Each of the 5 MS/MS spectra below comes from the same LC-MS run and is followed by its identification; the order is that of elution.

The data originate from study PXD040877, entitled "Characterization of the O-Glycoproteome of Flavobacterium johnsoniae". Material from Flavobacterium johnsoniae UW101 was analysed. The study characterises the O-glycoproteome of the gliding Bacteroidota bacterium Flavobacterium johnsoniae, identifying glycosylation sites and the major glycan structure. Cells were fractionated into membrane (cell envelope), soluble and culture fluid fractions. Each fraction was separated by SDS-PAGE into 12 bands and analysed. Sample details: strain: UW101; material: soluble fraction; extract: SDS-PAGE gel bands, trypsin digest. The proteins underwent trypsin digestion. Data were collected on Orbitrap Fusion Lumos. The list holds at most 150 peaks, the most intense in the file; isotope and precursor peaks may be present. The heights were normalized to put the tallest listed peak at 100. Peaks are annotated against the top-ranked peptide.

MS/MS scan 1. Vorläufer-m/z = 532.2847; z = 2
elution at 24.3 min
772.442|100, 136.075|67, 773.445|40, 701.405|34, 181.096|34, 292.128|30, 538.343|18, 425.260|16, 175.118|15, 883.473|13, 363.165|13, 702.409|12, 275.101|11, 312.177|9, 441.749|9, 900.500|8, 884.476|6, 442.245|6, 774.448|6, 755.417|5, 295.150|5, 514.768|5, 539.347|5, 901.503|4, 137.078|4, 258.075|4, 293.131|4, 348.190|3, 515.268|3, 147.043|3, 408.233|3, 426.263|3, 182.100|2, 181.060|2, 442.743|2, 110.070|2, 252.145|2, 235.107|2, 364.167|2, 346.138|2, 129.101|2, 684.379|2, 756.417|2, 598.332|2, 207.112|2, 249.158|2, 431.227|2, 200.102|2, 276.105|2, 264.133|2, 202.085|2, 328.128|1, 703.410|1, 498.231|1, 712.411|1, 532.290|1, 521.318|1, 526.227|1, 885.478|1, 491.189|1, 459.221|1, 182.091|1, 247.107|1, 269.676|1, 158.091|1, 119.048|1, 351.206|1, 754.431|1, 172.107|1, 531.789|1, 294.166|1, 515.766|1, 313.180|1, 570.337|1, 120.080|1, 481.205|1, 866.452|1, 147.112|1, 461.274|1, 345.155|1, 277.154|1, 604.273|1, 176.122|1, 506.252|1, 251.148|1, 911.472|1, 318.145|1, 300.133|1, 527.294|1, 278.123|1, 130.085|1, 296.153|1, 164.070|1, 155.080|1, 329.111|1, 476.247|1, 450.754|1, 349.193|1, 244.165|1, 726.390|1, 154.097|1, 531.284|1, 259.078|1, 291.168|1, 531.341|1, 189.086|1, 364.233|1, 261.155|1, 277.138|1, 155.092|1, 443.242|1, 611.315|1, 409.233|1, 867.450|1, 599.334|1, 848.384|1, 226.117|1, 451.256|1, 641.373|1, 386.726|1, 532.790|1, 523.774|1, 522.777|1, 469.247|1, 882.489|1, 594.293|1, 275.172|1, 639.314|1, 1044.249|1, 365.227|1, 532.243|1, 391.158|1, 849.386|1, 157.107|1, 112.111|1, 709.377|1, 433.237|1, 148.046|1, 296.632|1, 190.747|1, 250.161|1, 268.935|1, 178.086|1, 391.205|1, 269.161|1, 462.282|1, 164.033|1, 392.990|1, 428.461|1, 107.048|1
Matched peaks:
175.118: y1
312.177: y2
425.260: y3
538.343: y4
269.676: y4^2
701.405: y5
351.206: y5^2
772.442: y6
386.726: y6^2
900.500: y7
450.754: y7^2
292.128: b2
363.165: b3
526.227: b4
639.314: b5
157.107: y1-H2O
158.091: y1-NH3
294.166: y2-H2O
295.150: y2-NH3
408.233: y3-NH3
521.318: y4-NH3
684.379: y5-NH3
755.417: y6-NH3
883.473: y7-NH3
275.101: b2-NH3
345.155: b3-H2O
346.138: b3-NH3
264.133: a2
498.231: a4
611.315: a5
523.774: precursor-NH3^2
172.107: int(QA-CO)
200.102: int(QA)
207.112: int(AY-CO)
235.107: int(AY)
249.158: int(YI-CO)
251.148: int(IH)
277.154: int(YI)
348.190: int(AYI)
364.233: int(IIH)
461.274: int(AYII)
476.247: int(QAYI)
527.294: int(YIIH)
110.070: H immonium
136.075: Y immonium
137.078: Y immonium 13C
176.122: y1 13C
250.161: int(YI-CO) 13C
276.105: b2-NH3 13C
293.131: b2 13C
296.153: y2-NH3 13C
313.180: y2 13C
349.193: int(AYI) 13C
364.167: b3 13C
409.233: y3-NH3 13C
426.263: y3 13C
451.256: y7^2 13C
539.347: y4 13C
702.409: y5 13C
703.410: y5 13C2
756.417: y6-NH3 13C
773.445: y6 13C
774.448: y6 13C2
884.476: y7-NH3 13C
885.478: y7-NH3 13C2
901.503: y7 13C
Possible identities:
1. YQAYIIHR, 99%
Modified residues: none
Backbone bonds with an ion: 7 of 7
Protein: Peptidase subfamily S8A (Fjoh_2639, A5FGK5)

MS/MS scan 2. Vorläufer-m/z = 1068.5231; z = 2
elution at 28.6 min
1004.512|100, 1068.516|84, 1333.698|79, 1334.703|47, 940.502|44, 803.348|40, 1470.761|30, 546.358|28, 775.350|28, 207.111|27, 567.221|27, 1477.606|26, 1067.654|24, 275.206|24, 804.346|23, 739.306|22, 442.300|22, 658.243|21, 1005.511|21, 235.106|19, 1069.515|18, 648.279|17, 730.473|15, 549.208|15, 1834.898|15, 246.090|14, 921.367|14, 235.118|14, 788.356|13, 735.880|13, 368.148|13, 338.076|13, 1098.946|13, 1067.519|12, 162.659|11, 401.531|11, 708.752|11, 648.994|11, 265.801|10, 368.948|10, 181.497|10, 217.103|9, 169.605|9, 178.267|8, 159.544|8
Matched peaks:
275.206: y2
546.358: y5
730.473: y7
1333.698: y12
1470.761: y13
735.880: y13^2
235.106: b2
567.221: b5
803.348: b7
1477.606: b13
739.306: b13^2
549.208: b5-H2O
648.279: b6-H2O
207.111: a2
775.350: a7
235.118: int(HP)
246.090: int(MN)
804.346: b7 13C
1334.703: y12 13C
Possible identities:
1. AYMNSVHPDYNNAIASLKK, 90%
Modified residues: none
Backbone bonds with an ion: 8 of 18
Protein: TPR repeat-containing protein (Fjoh_0488, A5FMN9)

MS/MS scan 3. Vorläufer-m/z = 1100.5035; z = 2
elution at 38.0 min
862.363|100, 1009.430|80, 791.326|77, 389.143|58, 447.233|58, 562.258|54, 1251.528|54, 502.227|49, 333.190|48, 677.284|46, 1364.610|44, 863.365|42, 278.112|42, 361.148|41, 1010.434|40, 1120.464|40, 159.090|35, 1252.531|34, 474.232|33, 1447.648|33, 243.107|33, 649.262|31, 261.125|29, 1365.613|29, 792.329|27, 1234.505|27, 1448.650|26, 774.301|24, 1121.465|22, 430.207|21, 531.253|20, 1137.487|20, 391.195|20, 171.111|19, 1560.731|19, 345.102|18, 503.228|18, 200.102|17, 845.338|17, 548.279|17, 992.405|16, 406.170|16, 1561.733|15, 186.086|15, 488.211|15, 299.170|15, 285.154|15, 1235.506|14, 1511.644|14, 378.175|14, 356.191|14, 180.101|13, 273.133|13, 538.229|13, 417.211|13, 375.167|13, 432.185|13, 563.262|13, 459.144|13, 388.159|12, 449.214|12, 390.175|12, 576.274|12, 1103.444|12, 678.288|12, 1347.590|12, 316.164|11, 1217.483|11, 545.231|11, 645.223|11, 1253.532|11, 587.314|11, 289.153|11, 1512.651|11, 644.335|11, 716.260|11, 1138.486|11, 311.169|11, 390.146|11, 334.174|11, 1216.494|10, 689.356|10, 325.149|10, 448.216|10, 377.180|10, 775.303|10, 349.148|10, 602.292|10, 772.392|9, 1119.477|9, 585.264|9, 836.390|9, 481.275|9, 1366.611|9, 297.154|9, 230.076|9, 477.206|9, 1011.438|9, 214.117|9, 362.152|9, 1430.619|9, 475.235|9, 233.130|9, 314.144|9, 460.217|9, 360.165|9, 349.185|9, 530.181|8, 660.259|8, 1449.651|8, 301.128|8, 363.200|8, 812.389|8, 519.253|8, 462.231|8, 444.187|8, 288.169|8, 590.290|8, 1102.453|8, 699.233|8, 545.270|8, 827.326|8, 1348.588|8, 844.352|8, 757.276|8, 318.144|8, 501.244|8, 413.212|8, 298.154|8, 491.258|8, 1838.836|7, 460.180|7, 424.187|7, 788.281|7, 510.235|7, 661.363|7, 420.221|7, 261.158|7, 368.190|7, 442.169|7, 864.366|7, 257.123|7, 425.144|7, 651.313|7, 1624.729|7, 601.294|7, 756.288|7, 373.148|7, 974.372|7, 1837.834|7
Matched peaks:
333.190: y2
447.233: y3
562.258: y4
677.284: y5
791.326: y6
862.363: y7
1009.430: y8
1137.487: y9
1251.528: y10
1364.610: y11
1511.644: y12
1624.729: y13
171.111: b2
299.170: b3
356.191: b4
413.212: b5
576.274: b6
689.356: b7
836.390: b8
316.164: y2-NH3
430.207: y3-NH3
545.231: y4-NH3
660.259: y5-NH3
774.301: y6-NH3
844.352: y7-H2O
845.338: y7-NH3
992.405: y8-NH3
1119.477: y9-H2O
1120.464: y9-NH3
1234.505: y10-NH3
1347.590: y11-NH3
1447.648: y12-CH4SO
1560.731: y13-CH4SO
1837.834: y16-CH4SO
772.392: b8-CH4SO
548.279: a6
661.363: a7
186.086: int(QG)
200.102: int(AQ)
230.076: int(ND)
233.130: int(LM[Oxidation]-CO)
243.107: int(NQ)
257.123: int(AQG)
261.125: int(LM[Oxidation])
273.133: int(NW-CO)
278.112: int(GGY)
301.128: int(NW)
314.144: int(AQGG)
334.174: int(GYL)
345.102: int(NDD)
375.167: int(M[Oxidation]LN)
390.175: int(NQF)
391.195: int(GGYL)
406.170: int(QGGY)
424.187: int(YLM[Oxidation])
459.144: int(NDDN)
503.228: int(M[Oxidation]LNQ)
159.090: W immonium
563.262: y4 13C
678.288: y5 13C
775.303: y6-NH3 13C
792.329: y6 13C
863.365: y7 13C
864.366: y7 13C2
1010.434: y8 13C
1011.438: y8 13C2
1121.465: y9-NH3 13C
1138.486: y9 13C
1235.506: y10-NH3 13C
1252.531: y10 13C
1253.532: y10 13C2
1348.588: y11-NH3 13C
1365.613: y11 13C
1366.611: y11 13C2
1448.650: y12-CH4SO 13C
1449.651: y12-CH4SO 13C2
1512.651: y12 13C
1561.733: y13-CH4SO 13C
1838.836: y16-CH4SO 13C
Possible identities:
1. VAQGGYLM[Oxidation]LNQFANDDNWK, 98%
Modified residues: oxidation on M8
Backbone bonds with an ion: 16 of 18
Protein: Cysteine synthase (cysM, A5FGY3)

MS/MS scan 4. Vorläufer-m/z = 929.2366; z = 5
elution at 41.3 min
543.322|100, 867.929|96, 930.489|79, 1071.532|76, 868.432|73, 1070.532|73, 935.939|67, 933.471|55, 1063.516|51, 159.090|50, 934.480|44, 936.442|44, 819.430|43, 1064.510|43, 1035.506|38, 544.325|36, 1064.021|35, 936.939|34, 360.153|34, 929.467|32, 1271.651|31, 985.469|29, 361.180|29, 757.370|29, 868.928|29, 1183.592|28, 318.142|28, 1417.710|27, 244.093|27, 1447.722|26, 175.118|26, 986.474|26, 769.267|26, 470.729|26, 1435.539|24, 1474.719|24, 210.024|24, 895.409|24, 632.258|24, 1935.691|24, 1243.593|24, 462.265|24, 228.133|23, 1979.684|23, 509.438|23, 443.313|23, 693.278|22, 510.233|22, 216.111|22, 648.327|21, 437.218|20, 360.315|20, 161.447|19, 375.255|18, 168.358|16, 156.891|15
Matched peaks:
175.118: y1
543.322: y5
819.430: y7
933.471: y8
1070.532: y9
1417.710: y12
1474.719: y13
867.929: y15^2
470.729: b8^2
935.939: b16^2
985.469: b17^2
1063.516: b19^2
1447.722: b13-CH4SO
318.142: int(PYG)
360.153: int(PFD)
159.090: W immonium
544.325: y5 13C
868.432: y15^2 13C
868.928: y15^2 13C2
934.480: y8 13C
936.442: b16^2 13C
936.939: b16^2 13C2
1064.021: b19^2 13C
1071.532: y9 13C
Possible identities:
1. KEGM[Oxidation]IHEVVYATHPFDVVGWDGYNFPYGFSIHNFEPITGR, 90%
Modified residues: oxidation on M4
Backbone bonds with an ion: 12 of 39
Protein: Homogentisate 1,2-dioxygenase (Fjoh_0728, A5FM05)

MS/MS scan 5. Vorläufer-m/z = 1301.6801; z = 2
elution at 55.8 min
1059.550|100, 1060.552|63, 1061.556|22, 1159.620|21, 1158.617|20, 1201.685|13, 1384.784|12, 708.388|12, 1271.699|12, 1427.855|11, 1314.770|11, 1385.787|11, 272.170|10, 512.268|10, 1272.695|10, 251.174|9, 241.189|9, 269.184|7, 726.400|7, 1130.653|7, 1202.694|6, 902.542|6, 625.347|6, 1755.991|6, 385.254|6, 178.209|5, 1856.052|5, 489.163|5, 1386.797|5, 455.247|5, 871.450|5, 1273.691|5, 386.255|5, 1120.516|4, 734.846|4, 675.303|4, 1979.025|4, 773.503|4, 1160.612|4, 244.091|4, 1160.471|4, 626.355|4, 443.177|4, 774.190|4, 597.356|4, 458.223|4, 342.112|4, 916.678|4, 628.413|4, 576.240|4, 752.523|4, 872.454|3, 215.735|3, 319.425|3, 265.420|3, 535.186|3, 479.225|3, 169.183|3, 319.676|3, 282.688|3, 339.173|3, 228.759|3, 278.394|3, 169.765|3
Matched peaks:
773.503: y6
902.542: y7
1130.653: y9
1201.685: y10
1314.770: y11
1427.855: y12
1856.052: y16
1202.694: y10 13C
Possible identities:
1. [Acetyl]-MTTEELTNNVLLALDEIRPFLK, 90%
Modified residues: acetylation on the N-terminus
Backbone bonds with an ion: 7 of 21
Protein: Nitrogen-fixing NifU domain protein (Fjoh_1326, A5FKB5)